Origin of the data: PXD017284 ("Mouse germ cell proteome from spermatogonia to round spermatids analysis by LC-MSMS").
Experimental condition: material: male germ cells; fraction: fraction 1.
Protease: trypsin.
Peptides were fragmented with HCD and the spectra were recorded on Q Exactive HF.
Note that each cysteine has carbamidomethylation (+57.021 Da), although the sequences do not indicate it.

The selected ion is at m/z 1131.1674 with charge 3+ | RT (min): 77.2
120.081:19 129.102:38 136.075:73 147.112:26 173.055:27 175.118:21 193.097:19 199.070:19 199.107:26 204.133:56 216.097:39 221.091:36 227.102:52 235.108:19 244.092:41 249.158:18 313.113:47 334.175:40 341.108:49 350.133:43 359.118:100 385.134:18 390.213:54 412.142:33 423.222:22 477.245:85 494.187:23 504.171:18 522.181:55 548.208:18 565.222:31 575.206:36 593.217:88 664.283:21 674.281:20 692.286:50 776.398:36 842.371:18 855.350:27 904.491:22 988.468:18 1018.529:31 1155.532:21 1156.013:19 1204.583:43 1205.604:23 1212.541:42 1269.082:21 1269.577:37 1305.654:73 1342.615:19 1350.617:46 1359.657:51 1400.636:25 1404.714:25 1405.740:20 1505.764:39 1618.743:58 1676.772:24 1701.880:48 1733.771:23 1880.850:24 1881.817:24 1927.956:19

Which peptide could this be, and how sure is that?
N[+0.9840]GADYAVYINTAQEFDGSDSGARPDEAVSWGK
Conf.: near certain, 99%

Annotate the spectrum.
147.112 → y1
204.133 → y2
390.213 → y3
477.245 → y4
776.398 → y7
988.468 → y9
1359.657 → y13
1618.743 → y16
1733.771 → y17
1880.850 → y18
1212.541 → y23^2
1269.082 → y24^2
1350.617 → y25^2
173.055 → b2
244.092 → b3
359.118 → b4
522.181 → b5
593.217 → b6
692.286 → b7
855.350 → b8
129.102 → y1-H2O
341.108 → b4-H2O
504.171 → b5-H2O
575.206 → b6-H2O
674.281 → b7-H2O
216.097 → a3
494.187 → a5
565.222 → a6
235.108 → internal-YA
334.175 → internal-YAV
350.133 → internal-ADY
120.081 → Imm-F
136.075 → Imm-Y
1269.577 → y24^2 13C

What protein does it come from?
Deoxyhypusine synthase (Dhps, Q3TXU5), residues 298 to 329.

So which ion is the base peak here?
m/z 359.118 corresponds to b4, i.e. the first 4 residues (NGAD), charge 1+.